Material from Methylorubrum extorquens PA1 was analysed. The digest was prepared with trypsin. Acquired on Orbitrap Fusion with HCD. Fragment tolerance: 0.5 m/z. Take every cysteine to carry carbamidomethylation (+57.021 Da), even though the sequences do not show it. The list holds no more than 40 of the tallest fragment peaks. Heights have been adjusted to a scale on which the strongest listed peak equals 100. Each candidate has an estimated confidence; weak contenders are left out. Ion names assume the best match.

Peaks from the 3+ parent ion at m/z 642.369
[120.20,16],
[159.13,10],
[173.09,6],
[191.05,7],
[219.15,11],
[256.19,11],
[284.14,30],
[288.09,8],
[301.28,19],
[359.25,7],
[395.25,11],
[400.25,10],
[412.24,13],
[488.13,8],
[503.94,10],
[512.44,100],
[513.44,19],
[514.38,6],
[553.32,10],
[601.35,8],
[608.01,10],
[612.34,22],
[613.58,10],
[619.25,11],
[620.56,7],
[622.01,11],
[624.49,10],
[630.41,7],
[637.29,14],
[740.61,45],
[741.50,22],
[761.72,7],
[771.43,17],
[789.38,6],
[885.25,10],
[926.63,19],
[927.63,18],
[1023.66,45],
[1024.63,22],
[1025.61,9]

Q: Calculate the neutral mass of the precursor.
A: In daltons, 1924.085, from (m/z − 1.00728) × 3.

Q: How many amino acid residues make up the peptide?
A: The peptide has 18 residues.

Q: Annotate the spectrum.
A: {"301.28": "y3", "400.25": "y4", "612.34": "y6", "740.61": "y7", "926.63": "y8", "1023.66": "y9", "512.44": "y9++", "219.15": "b2", "619.25": "b6", "789.38": "b8", "284.14": "y3-NH3", "488.13": "b5-H2O", "601.35": "b6-H2O", "771.43": "b8-H2O", "191.05": "a2", "120.20": "Imm-F", "159.13": "Imm-W", "741.50": "y7 M+1", "1024.63": "y9 M+1"}

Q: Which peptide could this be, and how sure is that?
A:
1. FATADLIGLPWQVIVGPK [almost certain]

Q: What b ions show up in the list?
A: b2, b6 and b8.

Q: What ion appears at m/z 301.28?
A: The ion y3 accounts for m/z 301.28: the last 3 residues (GPK), charge 1+.

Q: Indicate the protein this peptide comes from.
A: Proline--tRNA ligase (proS, A9W1L5), residues 392 to 409.